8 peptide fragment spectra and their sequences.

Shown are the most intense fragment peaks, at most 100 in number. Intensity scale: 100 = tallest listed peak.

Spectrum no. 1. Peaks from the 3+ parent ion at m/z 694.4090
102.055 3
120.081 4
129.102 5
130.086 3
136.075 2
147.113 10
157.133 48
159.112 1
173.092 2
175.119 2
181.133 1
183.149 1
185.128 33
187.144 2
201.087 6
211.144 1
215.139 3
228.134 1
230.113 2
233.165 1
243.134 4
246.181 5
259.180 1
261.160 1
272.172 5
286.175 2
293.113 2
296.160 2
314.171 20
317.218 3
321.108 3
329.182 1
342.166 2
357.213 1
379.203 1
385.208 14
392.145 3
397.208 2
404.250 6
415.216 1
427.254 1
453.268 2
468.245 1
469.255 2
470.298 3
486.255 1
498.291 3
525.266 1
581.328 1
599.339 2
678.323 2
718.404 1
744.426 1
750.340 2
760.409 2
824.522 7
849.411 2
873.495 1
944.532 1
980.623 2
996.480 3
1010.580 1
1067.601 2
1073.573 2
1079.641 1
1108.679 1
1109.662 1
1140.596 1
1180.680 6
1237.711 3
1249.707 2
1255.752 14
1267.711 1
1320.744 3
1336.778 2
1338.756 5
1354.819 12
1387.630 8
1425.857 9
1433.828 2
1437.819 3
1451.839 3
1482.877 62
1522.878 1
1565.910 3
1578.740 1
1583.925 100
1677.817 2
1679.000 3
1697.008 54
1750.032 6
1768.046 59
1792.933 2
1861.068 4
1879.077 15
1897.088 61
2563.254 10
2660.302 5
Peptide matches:
- ALEALTGAVFQRPPLISAVK (confidence 99%)
Assigned peaks: 102.055 [E immonium], 120.081 [F immonium], 129.102 [y1-H2O+], 130.086 [y1-NH3+], 147.113 [y1+], 157.133 [a2+], 159.112 [y3++], 173.092 [internal EA-CO], 183.149 [internal PL-CO], 185.128 [b2+], 187.144 [internal LT-CO], 201.087 [internal EA], 211.144 [internal PL], 215.139 [internal LT], 228.134 [internal GAV], 230.113 [internal TGA], 243.134 [internal LE], 246.181 [y2+], 286.175 [a3+], 296.160 [b3-H2O+], 314.171 [b3+], 317.218 [y3+], 329.182 [internal TGAV], 357.213 [a4+], 385.208 [b4+], 404.250 [y4+], 415.216 [internal EALT], 427.254 [internal LEAL], 470.298 [a5+], 498.291 [b5+], 581.328 [b6-H2O+], 599.339 [b6+], 824.522 [y8+], 980.623 [y9+], 1108.679 [y10+], 1255.752 [y11+], 1354.819 [y12+], 1425.857 [y13+], 1482.877 [y14+], 1565.910 [y15-H2O+], 1583.925 [y15+], 1679.000 [y16-H2O+], 1697.008 [y16+], 1750.032 [y17-H2O+], 1768.046 [y17+], 1879.077 [y18-H2O+], 1897.088 [y18+]

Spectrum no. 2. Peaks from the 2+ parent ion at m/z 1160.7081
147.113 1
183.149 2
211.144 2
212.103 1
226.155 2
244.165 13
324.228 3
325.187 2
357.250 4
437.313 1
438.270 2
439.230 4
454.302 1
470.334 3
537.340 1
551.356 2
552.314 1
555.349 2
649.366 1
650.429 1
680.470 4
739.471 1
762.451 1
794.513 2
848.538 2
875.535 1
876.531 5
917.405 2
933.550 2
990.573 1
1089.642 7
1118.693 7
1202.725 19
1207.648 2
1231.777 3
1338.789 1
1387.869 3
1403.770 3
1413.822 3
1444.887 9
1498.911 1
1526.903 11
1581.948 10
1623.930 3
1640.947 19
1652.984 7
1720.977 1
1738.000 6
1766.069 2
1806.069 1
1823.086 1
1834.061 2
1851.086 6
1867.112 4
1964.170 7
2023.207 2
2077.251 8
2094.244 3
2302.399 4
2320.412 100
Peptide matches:
- LLAGVTIAHGGVLPNINPILLPK (confidence 99%)
Assigned peaks: 147.113 [y1+], 183.149 [internal LP-CO], 211.144 [internal LP], 212.103 [internal PN], 226.155 [y2-H2O+], 244.165 [y2+], 324.228 [internal PIL], 325.187 [internal LPN], 357.250 [y3+], 437.313 [internal PILL], 438.270 [internal LPNI], 439.230 [internal PNIN], 454.302 [b5+], 470.334 [y4+], 537.340 [b6-H2O+], 555.349 [b6+], 649.366 [internal PNINPI], 650.429 [b7-H2O+], 680.470 [y6+], 739.471 [b8+], 794.513 [y7+], 848.538 [a9+], 876.531 [b9+], 933.550 [b10+], 990.573 [b11+], 1089.642 [b12+], 1118.693 [y10+], 1202.725 [b13+], 1231.777 [y11+], 1387.869 [y13+], 1413.822 [b15+], 1444.887 [y14+], 1498.911 [a16+], 1526.903 [b16+], 1581.948 [y15+], 1623.930 [b17-NH3+], 1640.947 [b17+], 1652.984 [y16+], 1720.977 [b18-NH3+], 1738.000 [b18+], 1766.069 [y17+], 1823.086 [a19+], 1834.061 [b19-NH3+], 1851.086 [b19+], 1867.112 [y18+], 1964.170 [b20+], 2023.207 [y20+], 2077.251 [b21+], 2094.244 [y21+], 2320.412 [parent+]

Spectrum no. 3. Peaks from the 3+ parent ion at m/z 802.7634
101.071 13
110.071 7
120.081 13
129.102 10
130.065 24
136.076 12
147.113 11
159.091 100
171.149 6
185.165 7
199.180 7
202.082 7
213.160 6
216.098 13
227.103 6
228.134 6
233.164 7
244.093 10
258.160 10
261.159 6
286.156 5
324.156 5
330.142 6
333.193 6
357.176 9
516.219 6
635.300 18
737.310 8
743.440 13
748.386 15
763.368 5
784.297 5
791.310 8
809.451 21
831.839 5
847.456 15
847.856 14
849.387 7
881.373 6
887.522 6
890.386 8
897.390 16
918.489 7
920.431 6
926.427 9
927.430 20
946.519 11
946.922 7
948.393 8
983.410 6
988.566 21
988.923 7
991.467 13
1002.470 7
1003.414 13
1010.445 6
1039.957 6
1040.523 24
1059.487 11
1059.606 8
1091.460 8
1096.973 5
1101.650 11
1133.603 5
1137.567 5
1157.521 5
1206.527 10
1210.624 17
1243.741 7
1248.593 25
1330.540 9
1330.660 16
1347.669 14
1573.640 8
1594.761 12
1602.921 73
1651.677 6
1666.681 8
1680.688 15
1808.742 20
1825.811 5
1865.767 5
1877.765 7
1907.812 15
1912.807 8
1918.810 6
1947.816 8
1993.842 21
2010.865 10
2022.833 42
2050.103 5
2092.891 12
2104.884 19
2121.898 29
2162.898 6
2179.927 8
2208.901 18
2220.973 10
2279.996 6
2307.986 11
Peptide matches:
- NELVQAVHDNQVLVVIGETGSGK (confidence 90%)
Assigned peaks: 101.071 [Q immonium], 110.071 [H immonium], 129.102 [y1-H2O+], 147.113 [y1+], 216.098 [a2+], 244.093 [b2+], 357.176 [b3+], 635.300 [y7+], 748.386 [y8+], 847.456 [y9+], 946.519 [y10+], 1059.606 [y11+], 1248.593 [b11+], 1330.660 [b12-NH3+], 1347.669 [b12+], 2050.103 [y20+]

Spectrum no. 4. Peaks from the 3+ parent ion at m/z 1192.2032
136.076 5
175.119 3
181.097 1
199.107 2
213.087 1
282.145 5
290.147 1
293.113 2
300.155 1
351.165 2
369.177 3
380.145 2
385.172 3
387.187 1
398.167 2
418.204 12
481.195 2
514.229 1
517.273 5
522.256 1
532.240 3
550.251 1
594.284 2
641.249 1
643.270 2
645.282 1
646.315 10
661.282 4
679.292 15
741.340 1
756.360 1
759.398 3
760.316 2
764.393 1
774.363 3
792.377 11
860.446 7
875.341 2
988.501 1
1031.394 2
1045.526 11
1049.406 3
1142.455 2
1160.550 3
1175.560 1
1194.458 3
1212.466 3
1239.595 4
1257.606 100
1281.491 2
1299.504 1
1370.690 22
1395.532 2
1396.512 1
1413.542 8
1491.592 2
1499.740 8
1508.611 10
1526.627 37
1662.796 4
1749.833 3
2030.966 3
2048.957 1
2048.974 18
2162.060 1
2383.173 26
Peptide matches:
- APDTPYDDSSYSNIPTTSYELPDGQTIEVGADR (confidence 99%)
Assigned peaks: 136.076 [Y immonium], 175.119 [y1+], 181.097 [y3++], 199.107 [internal TP], 213.087 [internal PD], 282.145 [internal PTT-H2O], 290.147 [y2+], 293.113 [internal YE], 300.155 [internal PTT], 380.145 [internal SYE], 385.172 [b4+], 387.187 [internal PTTS], 398.167 [internal PDGQ], 418.204 [y4+], 481.195 [internal TSYE], 517.273 [y5+], 550.251 [internal PTTSY], 645.282 [b6+], 646.315 [y6+], 679.292 [internal PTTSYE], 759.398 [y7+], 760.316 [b7+], 860.446 [y8+], 875.341 [b8+], 988.501 [y9+], 1031.394 [b10-H2O+], 1045.526 [y10+], 1049.406 [b10+], 1160.550 [y11+], 1194.458 [b11-H2O+], 1212.466 [b11+], 1239.595 [y12-H2O+], 1257.606 [y12+], 1281.491 [b12-H2O+], 1299.504 [b12+], 1370.690 [y13+], 1395.532 [b13-H2O+], 1396.512 [b13-NH3+], 1413.542 [b13+], 1499.740 [y14+], 1508.611 [b14-H2O+], 1526.627 [b14+], 1662.796 [y15+], 1749.833 [y16+], 2030.966 [y19-H2O+], 2048.974 [y19+], 2162.060 [y20+]

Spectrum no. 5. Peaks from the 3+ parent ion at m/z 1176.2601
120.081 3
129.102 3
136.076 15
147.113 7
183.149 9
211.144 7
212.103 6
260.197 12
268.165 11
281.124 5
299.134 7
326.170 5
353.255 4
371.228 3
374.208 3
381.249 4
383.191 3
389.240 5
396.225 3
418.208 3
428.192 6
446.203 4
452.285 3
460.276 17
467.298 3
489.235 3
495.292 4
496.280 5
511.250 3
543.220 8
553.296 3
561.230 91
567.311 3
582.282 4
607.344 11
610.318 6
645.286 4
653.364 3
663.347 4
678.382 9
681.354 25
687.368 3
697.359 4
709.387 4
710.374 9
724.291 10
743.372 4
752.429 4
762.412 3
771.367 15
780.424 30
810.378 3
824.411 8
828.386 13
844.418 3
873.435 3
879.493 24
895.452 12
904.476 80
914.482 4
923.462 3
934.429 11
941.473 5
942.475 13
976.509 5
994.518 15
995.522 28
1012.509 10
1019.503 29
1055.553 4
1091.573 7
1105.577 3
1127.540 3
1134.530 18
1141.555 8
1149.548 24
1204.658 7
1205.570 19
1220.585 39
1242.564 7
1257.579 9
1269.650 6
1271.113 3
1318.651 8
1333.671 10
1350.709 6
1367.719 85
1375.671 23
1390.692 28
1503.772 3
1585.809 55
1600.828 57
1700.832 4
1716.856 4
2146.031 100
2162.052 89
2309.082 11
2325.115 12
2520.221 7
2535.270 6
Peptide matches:
- VAGGPLGEVIDPLYPGGSFDPLGLADDPEAFAELK (confidence 98%)
Assigned peaks: 120.081 [F immonium], 129.102 [y1-H2O+], 136.076 [Y immonium], 147.113 [y1+], 212.103 [internal GGP], 260.197 [y2+], 268.165 [internal GPL], 299.134 [internal PGGS], 326.170 [internal IDP], 371.228 [y3-H2O+], 374.208 [internal PLY], 381.249 [internal PLGL], 383.191 [internal DPLG], 389.240 [y3+], 446.203 [internal PGGSF], 452.285 [internal PLGLA], 460.276 [y4+], 467.298 [a6+], 489.235 [internal DPLY], 495.292 [b6+], 561.230 [internal PGGSFD], 567.311 [internal PLGLAD], 607.344 [y5+], 645.286 [internal PEAFAE], 653.364 [a8+], 663.347 [b8-H2O+], 678.382 [y6+], 681.354 [b8+], 752.429 [a9+], 762.412 [b9-H2O+], 780.424 [b9+], 904.476 [y8+], 1019.503 [y9+], 1105.577 [b12+], 1134.530 [y10+], 1205.570 [y11+], 1318.651 [y12+], 1375.671 [y13+], 1585.809 [y15+], 1700.832 [y16+], 2146.031 [y21+], 2309.082 [y22+]

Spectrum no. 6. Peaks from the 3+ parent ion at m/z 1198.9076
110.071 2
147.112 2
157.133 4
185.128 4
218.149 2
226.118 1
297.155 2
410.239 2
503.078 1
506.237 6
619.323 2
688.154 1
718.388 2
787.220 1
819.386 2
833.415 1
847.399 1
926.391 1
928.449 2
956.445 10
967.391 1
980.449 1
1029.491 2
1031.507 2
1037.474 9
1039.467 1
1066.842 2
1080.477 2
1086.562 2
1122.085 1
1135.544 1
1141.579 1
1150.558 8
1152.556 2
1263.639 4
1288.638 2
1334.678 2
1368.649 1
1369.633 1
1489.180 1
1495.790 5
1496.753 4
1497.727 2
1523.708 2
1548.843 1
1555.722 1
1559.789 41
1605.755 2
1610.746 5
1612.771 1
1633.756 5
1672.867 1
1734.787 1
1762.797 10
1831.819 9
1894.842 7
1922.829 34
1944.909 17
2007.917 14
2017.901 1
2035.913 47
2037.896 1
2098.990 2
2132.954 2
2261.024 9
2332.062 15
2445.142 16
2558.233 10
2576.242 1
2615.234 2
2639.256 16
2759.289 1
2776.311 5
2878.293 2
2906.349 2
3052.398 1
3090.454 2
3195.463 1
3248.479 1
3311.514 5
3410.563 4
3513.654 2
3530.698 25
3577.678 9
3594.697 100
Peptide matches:
- AIVDSGFEHPSEVQHEC[Carbamidomethyl]IPQAILGM[Oxidation]DVIC[Carbamidomethyl]QAK (confidence 99%)
Assigned peaks: 110.071 [H immonium], 147.112 [y1+], 157.133 [a2+], 185.128 [b2+], 218.149 [y2+], 226.118 [internal PQ], 297.155 [internal PQA], 410.239 [internal IPQA], 506.237 [y4+], 619.323 [y5+], 718.388 [y6+], 819.386 [b8+], 833.415 [y7+], 928.449 [a9+], 956.445 [b9+], 980.449 [y8+], 1037.474 [y9+], 1086.562 [y10-CH4SO+], 1150.558 [y10+], 1263.639 [y11+], 1334.678 [y12+], 1368.649 [b13+], 1495.790 [y14-CH4SO+], 1559.789 [y14+], 1605.755 [a15+], 1633.756 [b15+], 1672.867 [y15+], 1762.797 [b16+], 1894.842 [a17+], 1922.829 [b17+], 1944.909 [y17-NH3+], 2007.917 [a18+], 2017.901 [b18-H2O+], 2035.913 [b18+], 2098.990 [y18+], 2132.954 [b19+], 2261.024 [b20+], 2332.062 [b21+], 2445.142 [b22+], 2558.233 [b23+], 2615.234 [b24+], 2639.256 [y23+], 2759.289 [y24-NH3+], 2776.311 [y24+], 3311.514 [y29+], 3410.563 [y30+], 3594.697 [parent+]

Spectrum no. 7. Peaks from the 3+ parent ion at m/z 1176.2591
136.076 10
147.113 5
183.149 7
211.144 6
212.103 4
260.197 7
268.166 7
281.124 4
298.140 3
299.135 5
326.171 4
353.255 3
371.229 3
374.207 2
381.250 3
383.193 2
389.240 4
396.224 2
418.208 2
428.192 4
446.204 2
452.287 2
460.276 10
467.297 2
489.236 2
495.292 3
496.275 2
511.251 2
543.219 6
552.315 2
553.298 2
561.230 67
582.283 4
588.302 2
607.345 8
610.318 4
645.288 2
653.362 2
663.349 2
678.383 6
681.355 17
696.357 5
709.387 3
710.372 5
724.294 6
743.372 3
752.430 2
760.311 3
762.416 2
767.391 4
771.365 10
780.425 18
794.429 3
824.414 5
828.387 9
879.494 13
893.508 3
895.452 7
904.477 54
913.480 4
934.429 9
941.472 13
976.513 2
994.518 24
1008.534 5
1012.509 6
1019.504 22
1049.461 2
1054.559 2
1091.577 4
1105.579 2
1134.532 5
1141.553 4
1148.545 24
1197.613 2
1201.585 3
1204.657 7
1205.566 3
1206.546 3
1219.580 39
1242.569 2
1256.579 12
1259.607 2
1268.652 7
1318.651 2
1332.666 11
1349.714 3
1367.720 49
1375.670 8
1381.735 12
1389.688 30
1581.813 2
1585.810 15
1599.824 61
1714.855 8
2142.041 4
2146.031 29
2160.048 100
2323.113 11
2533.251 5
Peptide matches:
- VAGGPLGEVVDPLYPGGSFDPLGLAEDPEAFAELK (confidence 99%)
Assigned peaks: 136.076 [Y immonium], 147.113 [y1+], 183.149 [internal PL-CO], 211.144 [internal PL], 212.103 [internal GGP], 260.197 [y2+], 268.166 [internal GPL], 298.140 [internal PEA], 299.135 [internal PGGS], 326.171 [internal DPL], 371.229 [y3-H2O+], 374.207 [internal PLY], 381.250 [internal PLGL], 383.193 [internal DPLG], 389.240 [y3+], 446.204 [internal PGGSF], 452.287 [internal PLGLA], 460.276 [y4+], 467.297 [a6+], 489.236 [internal DPLY], 495.292 [b6+], 496.275 [internal PLGEV], 552.315 [b7+], 561.230 [internal PGGSFD], 607.345 [y5+], 645.288 [internal PEAFAE], 653.362 [a8+], 663.349 [b8-H2O+], 678.383 [y6+], 681.355 [b8+], 743.372 [y14-NH3++], 752.430 [a9+], 762.416 [b9-H2O+], 780.425 [b9+], 879.494 [b10+], 904.477 [y8+], 976.513 [b11-H2O+], 994.518 [b11+], 1019.504 [y9+], 1091.577 [b12+], 1148.545 [y10+], 1204.657 [b13+], 1219.580 [y11+], 1332.666 [y12+], 1349.714 [b14-H2O+], 1367.720 [b14+], 1389.688 [y13+], 1581.813 [y15-H2O+], 1599.824 [y15+], 1714.855 [y16+], 2142.041 [y21-H2O+], 2160.048 [y21+], 2323.113 [y22+], 2533.251 [y24+]

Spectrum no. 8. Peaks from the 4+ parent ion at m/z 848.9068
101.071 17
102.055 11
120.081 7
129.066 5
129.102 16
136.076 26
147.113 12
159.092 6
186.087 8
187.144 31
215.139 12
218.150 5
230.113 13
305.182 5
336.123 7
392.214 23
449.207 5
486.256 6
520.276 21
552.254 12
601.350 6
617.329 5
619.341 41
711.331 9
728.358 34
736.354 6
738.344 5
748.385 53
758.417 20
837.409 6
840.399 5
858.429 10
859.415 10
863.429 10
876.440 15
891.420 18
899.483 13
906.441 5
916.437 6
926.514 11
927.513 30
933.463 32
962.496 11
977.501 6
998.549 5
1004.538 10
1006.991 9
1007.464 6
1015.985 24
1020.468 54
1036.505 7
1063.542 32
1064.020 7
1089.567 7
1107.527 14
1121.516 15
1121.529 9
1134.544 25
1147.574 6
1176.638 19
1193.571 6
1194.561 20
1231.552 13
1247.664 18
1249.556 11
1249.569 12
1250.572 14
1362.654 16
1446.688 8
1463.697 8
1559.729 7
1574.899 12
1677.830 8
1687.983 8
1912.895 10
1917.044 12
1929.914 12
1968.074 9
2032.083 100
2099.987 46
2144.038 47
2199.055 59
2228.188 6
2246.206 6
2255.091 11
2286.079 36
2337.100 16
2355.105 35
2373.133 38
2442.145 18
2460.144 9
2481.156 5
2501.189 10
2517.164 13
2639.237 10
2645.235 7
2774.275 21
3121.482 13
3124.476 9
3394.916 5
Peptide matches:
- KDIENQYETQITQIEHEVSSSGQEVQSSAK (confidence 99%)
Assigned peaks: 101.071 [Q immonium], 102.055 [E immonium], 129.102 [y1-H2O+], 136.076 [Y immonium], 147.113 [y1+], 186.087 [internal GQ], 187.144 [internal IT-CO], 215.139 [internal IT], 218.150 [y2+], 230.113 [internal TQ], 305.182 [y3+], 392.214 [y4+], 486.256 [b4+], 520.276 [y5+], 552.254 [b9-H2O++], 619.341 [y6+], 711.331 [b6-NH3+], 728.358 [b6+], 748.385 [y7+], 858.429 [y8-H2O+], 859.415 [y8-NH3+], 863.429 [a7+], 876.440 [y8+], 891.420 [b7+], 916.437 [y9-NH3+], 933.463 [y9+], 1007.464 [y19-NH3++], 1015.985 [y19++], 1020.468 [b8+], 1064.020 [y20-NH3++], 1107.527 [y11+], 1121.516 [b9+], 1134.544 [b19-H2O++], 1194.561 [y12+], 1231.552 [b10-H2O+], 1249.569 [b10+], 1250.572 [b22-NH3++], 1362.654 [b11+], 1463.697 [b12+], 1559.729 [y15+], 1912.895 [y18-NH3+], 1929.914 [y18+], 2099.987 [b17+], 2144.038 [y20+], 2199.055 [b18+], 2255.091 [y21-NH3+], 2286.079 [b19+], 2355.105 [b20-H2O+], 2373.133 [b20+], 2442.145 [b21-H2O+], 2460.144 [b21+], 2517.164 [b22+], 2645.235 [b23+], 2774.275 [b24+]

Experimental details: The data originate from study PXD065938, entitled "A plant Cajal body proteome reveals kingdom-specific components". Species: Nicotiana benthamiana. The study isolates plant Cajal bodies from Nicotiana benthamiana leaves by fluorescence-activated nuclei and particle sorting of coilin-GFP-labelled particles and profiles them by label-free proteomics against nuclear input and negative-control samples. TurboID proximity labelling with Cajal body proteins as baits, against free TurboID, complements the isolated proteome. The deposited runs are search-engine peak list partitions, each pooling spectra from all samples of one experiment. Peptides were produced with trypsin as the protease. Note that fragments of known charge are reported as if singly charged.